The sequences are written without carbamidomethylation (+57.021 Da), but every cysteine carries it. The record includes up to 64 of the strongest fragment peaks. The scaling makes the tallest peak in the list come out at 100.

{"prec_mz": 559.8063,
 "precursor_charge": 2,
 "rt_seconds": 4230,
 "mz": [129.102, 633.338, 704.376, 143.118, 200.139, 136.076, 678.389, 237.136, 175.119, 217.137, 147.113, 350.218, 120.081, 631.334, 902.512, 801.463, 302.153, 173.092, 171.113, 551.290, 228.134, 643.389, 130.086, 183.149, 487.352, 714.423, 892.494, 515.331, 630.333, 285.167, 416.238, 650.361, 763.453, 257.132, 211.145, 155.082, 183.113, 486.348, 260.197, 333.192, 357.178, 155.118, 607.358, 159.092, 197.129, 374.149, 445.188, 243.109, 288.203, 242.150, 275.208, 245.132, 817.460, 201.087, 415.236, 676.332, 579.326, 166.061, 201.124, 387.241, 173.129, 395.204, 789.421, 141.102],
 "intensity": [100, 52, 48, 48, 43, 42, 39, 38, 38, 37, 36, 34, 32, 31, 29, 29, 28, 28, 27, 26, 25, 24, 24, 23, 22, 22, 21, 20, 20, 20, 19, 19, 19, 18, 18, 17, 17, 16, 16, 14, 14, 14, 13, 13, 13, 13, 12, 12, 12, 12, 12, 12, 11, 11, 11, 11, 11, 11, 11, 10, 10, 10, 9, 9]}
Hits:
#1 GIMLAGGGAMLK (near certain, 99%)
Modified residues: none
Elemental formula: C48H87N13O13S2
Theoretical neutral mass: 1117.5988 Da
Intensity explained: 32%
Backbone bonds with an ion: 6 of 11
Neutral mass: 1117.598 Da
Peaks accounted for: 129.102: y1-H2O; 130.086: y1-NH3; 143.118: a2; 147.113: y1; 171.113: b2; 242.150: internal LAG; 243.109: internal AGGG; 260.197: y2; 302.153: b3; 387.241: a4; 415.236: b4; 551.290: parent-NH3^2; 633.338: y7; 704.376: y8; 817.460: y9

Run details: Recorded for this sample: organism: Clostridium kluyveri-dominated enrichment culture; material: cell pellet; medium: mineral medium. Proteins were subjected to digestion with trypsin. Instrument: Q Exactive, HCD.